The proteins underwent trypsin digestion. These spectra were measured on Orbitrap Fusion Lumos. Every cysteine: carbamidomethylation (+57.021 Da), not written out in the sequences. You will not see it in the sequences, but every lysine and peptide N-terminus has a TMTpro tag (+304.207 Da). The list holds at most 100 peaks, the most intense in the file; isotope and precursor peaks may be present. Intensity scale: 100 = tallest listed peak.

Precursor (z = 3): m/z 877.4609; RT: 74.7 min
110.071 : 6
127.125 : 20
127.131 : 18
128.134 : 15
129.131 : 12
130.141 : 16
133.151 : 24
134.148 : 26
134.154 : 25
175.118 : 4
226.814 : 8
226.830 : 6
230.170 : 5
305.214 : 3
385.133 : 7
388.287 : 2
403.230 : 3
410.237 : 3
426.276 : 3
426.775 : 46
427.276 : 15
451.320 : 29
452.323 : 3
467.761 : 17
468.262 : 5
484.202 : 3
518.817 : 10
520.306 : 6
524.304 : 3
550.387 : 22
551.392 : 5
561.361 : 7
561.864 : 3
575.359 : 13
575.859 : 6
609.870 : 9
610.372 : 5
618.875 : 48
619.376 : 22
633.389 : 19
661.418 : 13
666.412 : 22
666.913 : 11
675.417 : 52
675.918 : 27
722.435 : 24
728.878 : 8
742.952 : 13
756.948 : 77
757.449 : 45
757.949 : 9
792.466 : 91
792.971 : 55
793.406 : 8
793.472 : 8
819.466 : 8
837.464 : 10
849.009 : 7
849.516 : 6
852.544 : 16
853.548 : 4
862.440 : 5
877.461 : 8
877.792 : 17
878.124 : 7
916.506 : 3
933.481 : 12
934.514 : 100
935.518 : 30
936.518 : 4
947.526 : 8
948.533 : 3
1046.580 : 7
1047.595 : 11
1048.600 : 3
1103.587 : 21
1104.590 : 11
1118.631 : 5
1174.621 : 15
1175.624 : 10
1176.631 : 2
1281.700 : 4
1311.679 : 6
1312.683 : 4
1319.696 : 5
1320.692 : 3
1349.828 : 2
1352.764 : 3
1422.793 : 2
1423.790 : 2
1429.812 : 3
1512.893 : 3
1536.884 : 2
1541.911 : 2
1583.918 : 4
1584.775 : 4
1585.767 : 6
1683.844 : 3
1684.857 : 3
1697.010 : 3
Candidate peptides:
- NTLWQVGTDHAGIATQMVVER	0.99
Modified residues: only the fixed ones
Precursor error: +0.1 ppm
Precursor neutral mass: 2629.361 Da
Ion assignments: 110.071 -> immonium H | 127.125 -> reporter ion | 127.131 -> reporter ion | 128.134 -> reporter ion | 129.131 -> reporter ion | 130.141 -> reporter ion | 133.151 -> reporter ion | 134.148 -> reporter ion | 134.154 -> reporter ion | 175.118 -> y1 | 305.214 -> cleaved tag | 403.230 -> y3 | 520.306 -> b2 | 633.389 -> b3 | 728.878 -> b10^2+ | 819.466 -> b4 | 862.440 -> y7 | 877.461 -> precursor^3+ | 877.792 -> precursor^3+ 13C | 878.124 -> precursor^3+ 13C2 | 933.481 -> y8 | 947.526 -> b5 | 948.533 -> b5 13C | 1046.580 -> b6 | 1103.587 -> y10 | 1104.590 -> y10 13C | 1174.621 -> y11 | 1175.624 -> y11 13C | 1176.631 -> y11 13C2 | 1311.679 -> y12 | 1312.683 -> y12 13C | 1319.696 -> b9 | 1320.692 -> b9 13C | 1584.775 -> y15 | 1585.767 -> y15 13C | 1683.844 -> y16 | 1684.857 -> y16 13C
Apparently also in the isolation window: KDPSLSLYAIPDGDVK, charge 3, m/z 877.51; its peaks: 451.320 -> y1 | 550.387 -> y2 | 722.435 -> y4 | 837.464 -> y5 | 852.544 -> b2 | 934.514 -> y6 | 1047.595 -> y7 | 1118.631 -> y8 | 1281.700 -> y9 | 1349.828 -> b7 | 1512.893 -> b8 | 1583.918 -> b9 | 1697.010 -> b10